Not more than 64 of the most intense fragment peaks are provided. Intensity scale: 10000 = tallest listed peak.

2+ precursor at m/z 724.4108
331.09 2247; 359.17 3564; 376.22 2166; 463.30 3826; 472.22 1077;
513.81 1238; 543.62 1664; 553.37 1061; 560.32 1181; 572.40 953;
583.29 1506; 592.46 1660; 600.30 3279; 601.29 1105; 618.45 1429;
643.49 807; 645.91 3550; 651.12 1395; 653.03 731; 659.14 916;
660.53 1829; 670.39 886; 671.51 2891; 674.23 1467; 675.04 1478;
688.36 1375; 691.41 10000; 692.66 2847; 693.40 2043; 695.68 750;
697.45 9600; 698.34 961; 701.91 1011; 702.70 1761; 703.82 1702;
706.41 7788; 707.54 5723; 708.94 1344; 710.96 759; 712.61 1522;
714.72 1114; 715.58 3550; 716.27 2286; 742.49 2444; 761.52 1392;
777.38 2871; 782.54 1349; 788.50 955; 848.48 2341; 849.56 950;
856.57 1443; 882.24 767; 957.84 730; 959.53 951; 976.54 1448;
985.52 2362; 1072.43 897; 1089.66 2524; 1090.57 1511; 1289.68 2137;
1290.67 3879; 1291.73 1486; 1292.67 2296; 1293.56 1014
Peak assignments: 331.09: a1 | 359.17: b1 | 376.22: y1 | 463.30: y2 | 472.22: b2 | 572.40: a3 | 583.29: b3-17 | 592.46: y3 | 600.30: b3 | 601.29: b3 isotope | 671.51: b4 | 688.36: y4-18 | 706.41: y4 | 715.58: precursor-18^2+ | 742.49: b5 | 777.38: y5 | 848.48: y6 | 849.56: y6 isotope | 856.57: b6 | 959.53: y7-17 | 976.54: y7 | 985.52: b7 | 1072.43: b8 | 1089.66: y8 | 1090.57: y8 isotope
Possible sequences:
* [TMT6plex]-ELQAANESK[TMT6plex]	very high, 99%
PTMs: a TMT 6/10/11-plex tag on the N-terminus and a TMT 6/10/11-plex tag on K9
Molecular formula: C56[13C]8H108N14[15N]2O21
Calculated mass: 1446.8084 Da
Precursor error: -0.9 ppm
Bond coverage: 8 of 8
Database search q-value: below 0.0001
Protein match: Switch-associated protein 70 (SWAP70, Q9UH65)
Protein positions: 343-351

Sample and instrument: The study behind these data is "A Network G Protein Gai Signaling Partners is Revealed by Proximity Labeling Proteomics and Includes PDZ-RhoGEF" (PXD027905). Species sampled: Homo sapiens. Protein cleavage by trypsin. Spectra were recorded on Orbitrap Fusion using CID fragmentation. Fragments were measured at unit resolution, so match them within 0.5 m/z.